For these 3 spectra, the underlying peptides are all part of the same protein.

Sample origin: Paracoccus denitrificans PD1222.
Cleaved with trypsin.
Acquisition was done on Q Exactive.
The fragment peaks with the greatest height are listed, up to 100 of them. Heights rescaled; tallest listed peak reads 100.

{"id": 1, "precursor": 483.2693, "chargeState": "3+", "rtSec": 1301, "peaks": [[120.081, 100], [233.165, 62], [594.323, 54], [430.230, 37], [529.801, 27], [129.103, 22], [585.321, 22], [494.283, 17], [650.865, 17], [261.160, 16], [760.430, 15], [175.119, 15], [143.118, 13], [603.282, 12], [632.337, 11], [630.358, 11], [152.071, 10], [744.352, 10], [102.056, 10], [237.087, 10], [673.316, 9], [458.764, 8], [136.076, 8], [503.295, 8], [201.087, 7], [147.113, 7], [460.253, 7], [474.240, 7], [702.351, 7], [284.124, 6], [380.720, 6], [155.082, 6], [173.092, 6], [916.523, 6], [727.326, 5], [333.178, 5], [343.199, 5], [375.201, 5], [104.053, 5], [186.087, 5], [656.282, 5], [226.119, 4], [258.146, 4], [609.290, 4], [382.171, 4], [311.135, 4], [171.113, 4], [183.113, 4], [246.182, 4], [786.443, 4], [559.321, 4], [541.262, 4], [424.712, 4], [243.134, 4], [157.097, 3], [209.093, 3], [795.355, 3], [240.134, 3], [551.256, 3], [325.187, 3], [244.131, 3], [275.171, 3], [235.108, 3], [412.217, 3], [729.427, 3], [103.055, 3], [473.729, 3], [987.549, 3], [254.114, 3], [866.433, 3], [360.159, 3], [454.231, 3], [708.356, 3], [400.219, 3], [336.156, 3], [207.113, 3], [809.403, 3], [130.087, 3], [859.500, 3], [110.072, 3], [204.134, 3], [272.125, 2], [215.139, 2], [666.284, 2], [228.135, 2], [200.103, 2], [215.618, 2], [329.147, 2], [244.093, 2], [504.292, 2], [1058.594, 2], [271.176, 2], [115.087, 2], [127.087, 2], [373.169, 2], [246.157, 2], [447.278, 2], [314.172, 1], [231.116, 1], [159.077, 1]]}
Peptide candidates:
#1 FLEAAGVKEKAER	almost certain, 99%
Fragment assignments: immonium F (120.081) | a2 (233.165) | y11^2+ (594.323) | y10^2+ (529.801) | int. GV-28 (129.103) | y11-18^2+ (585.321) | y9^2+ (494.283) | y12^2+ (650.865) | b2 (261.160) | y6 (760.430) | y1 (175.119) | y5 (632.337) | immonium E (102.056) | y8^2+ (458.764) | y4 (503.295) | int. EA (201.087) | y6^2+ (380.720) | int. EA-28 (173.092) | y8 (916.523) | y3 (375.201) | int. KE (258.146) | int. LE (243.134) | int. GV (157.097) | int. KE-18 (240.134) | y9 (987.549) | int. EAA-18 (254.114) | b8-17^2+ (400.219) | y7 (859.500) | int. EAA (272.125) | int. LE-28 (215.139) | int. AGV (228.135) | int. AAG (200.103) | int. EAAG (329.147) | y10 (1058.594) | int. LEA (314.172)
Likely also present: DKVMEVANEPGEK (3+), giving y1 (147.113) | b2 (244.131) | y3 (333.178) | b3 (343.199) | y4 (430.230) | b4 (474.240) | b5 (603.282) | y6 (673.316) | b6 (702.351) | y7 (744.352)

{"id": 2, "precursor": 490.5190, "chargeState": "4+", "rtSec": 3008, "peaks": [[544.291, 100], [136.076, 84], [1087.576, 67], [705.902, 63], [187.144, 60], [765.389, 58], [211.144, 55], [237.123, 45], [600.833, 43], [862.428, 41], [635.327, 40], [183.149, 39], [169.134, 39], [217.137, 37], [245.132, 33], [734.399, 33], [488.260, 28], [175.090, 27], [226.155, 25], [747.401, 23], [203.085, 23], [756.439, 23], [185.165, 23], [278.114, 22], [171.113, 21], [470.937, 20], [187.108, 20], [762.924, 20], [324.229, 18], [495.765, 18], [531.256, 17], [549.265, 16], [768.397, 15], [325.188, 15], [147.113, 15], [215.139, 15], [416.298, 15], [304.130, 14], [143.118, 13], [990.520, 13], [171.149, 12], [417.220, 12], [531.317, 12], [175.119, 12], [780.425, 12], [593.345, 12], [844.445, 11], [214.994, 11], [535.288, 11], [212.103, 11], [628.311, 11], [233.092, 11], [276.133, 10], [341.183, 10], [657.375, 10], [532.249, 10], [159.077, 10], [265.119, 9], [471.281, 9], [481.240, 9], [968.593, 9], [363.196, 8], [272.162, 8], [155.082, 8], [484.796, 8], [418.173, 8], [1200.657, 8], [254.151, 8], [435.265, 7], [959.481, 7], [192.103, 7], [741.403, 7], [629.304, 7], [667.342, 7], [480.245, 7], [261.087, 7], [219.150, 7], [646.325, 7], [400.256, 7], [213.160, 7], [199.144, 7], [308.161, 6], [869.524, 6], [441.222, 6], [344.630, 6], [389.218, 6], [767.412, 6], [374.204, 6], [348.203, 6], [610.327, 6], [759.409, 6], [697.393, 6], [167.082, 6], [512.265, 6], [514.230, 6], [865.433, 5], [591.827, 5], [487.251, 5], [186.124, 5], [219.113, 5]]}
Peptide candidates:
#1 LGTYNPLLPKDSEDRIK	almost certain, 99%
Fragment assignments: y9^2+ (544.291) | immonium Y (136.076) | y9 (1087.576) | y12^2+ (705.902) | int. PL (211.144) | int. TY-28 (237.123) | y10^2+ (600.833) | y7 (862.428) | int. PL-28 (183.149) | int. PK (226.155) | y6 (747.401) | int. YN (278.114) | b2 (171.113) | y12^3+ (470.937) | y13^2+ (762.924) | int. PLL (324.229) | y8^2+ (495.765) | b5-18 (531.256) | b5 (549.265) | int. NPL (325.188) | y1 (147.113) | y3 (416.298) | a2 (143.118) | y8 (990.520) | y9-18^2+ (535.288) | int. NP (212.103) | b6-18 (628.311) | int. PKD (341.183) | y11^2+ (657.375) | int. GT (159.077) | int. TY (265.119) | y9^3+ (363.196) | b3 (272.162) | y10 (1200.657) | b3-18 (254.151) | b6 (646.325) | y6^2+ (374.204) | b7 (759.409) | y12-17^2+ (697.393) | y10-18^2+ (591.827) | y8-17^2+ (487.251)

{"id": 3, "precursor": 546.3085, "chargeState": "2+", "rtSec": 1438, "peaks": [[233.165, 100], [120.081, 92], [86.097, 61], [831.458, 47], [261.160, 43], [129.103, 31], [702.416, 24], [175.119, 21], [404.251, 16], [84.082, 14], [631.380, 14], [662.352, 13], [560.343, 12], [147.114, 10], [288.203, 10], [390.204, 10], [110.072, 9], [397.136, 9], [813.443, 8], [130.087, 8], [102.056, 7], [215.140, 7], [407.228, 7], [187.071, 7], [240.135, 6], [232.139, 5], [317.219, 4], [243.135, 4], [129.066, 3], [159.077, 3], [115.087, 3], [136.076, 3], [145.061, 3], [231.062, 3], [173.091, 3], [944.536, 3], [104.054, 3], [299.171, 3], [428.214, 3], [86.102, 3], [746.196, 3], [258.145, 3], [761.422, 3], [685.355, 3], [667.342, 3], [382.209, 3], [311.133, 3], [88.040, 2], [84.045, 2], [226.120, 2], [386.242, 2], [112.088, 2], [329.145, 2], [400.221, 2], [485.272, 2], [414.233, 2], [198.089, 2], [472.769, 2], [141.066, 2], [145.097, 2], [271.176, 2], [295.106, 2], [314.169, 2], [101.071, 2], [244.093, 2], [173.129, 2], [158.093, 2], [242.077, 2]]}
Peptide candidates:
#1 FLEAAGVKEK	almost certain, 99%
Fragment assignments: a2 (233.165) | immonium F (120.081) | immonium L/I (86.097) | y8 (831.458) | b2 (261.160) | y1-18 (129.103) | y7 (702.416) | y3 (404.251) | immonium K-17 (84.082) | y6 (631.380) | y5 (560.343) | y1 (147.114) | b3 (390.204) | y8-18 (813.443) | y1-17 (130.087) | immonium E (102.056) | int. LE-28 (215.140) | y8-18^2+ (407.228) | int. LE (243.135) | int. AG (129.066) | y9 (944.536) | int. AAGV (299.171) | y2-18 (258.145) | immonium E-18 (84.045) | y3-18 (386.242) | int. EAAG (329.145) | b8-17^2+ (400.221) | int. GVKE (414.233) | int. LEA (314.169) | int. AG-28 (101.071)

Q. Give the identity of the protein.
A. Small ribosomal subunit protein bS16 (rpsP, A1B8V3).

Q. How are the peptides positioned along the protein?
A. LGTYNPLLPKDSEDRIK (37-53), FLEAAGVKEK (76-85), FLEAAGVKEKAER (76-88).

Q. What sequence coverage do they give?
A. 24% (30 of 124 residues).